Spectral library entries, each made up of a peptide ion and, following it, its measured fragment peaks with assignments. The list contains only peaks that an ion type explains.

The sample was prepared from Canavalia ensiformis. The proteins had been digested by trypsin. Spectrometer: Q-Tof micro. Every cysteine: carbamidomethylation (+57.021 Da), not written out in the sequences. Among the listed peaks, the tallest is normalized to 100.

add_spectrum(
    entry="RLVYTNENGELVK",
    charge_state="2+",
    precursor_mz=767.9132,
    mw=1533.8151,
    mz=[84.082, 86.099, 102.056, 129.104, 147.108, 228.168, 244.093, 246.181, 359.261, 369.262, 488.319, 633.374, 659.369, 730.409, 747.409, 848.449, 876.454, 962.489, 990.467, 1029.527, 1030.482, 1047.520, 1148.558, 1159.552, 1176.522, 1289.663],
    intensity=[21, 41, 14, 16, 31, 12, 10, 32, 16, 35, 12, 16, 10, 14, 22, 25, 49, 9, 12, 9, 14, 62, 39, 33, 100, 37],
    label=["imm(K-17)", "imm(L/I)", "imm(E)", "y1-18", "y1", "y2-18", "int(NE)", "y2", "y3", "b3", "y4", "b5", "y6", "b6-17", "b6", "a7", "b7", "a8", "b8", "b9-18", "b9-17", "b9", "y10-18", "b10-17", "b10", "b11"]
)
How sure: 0.99

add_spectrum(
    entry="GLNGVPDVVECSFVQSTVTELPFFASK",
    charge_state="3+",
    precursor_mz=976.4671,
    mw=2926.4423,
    mz=[172.075, 213.092, 234.143, 245.130, 271.142, 285.160, 305.194, 312.156, 342.183, 392.198, 396.231, 411.230, 413.253, 424.212, 441.246, 452.258, 550.272, 678.353, 696.376, 735.359, 809.471, 834.439, 938.471, 1039.534, 1138.572, 1239.688, 1326.753, 1437.781, 1454.717],
    intensity=[4, 7, 8, 8, 7, 8, 10, 22, 23, 8, 49, 8, 36, 23, 31, 17, 5, 9, 100, 6, 33, 7, 15, 56, 11, 7, 14, 6, 8],
    label=["int(NG)", "int(PD)", "y2", "int(PF)", "int(NGV)", "b3", "y3", "int(VPD)", "b4", "int(PFF)", "y7-18^2", "int(VPDV)", "a5", "b5-17", "b5", "y4", "int(PFFAS)", "y6-18", "y6", "b8-17", "y7", "b9-17", "y8", "y9", "y10", "y11", "y12", "y13-17", "y13"]
)
How sure: 0.99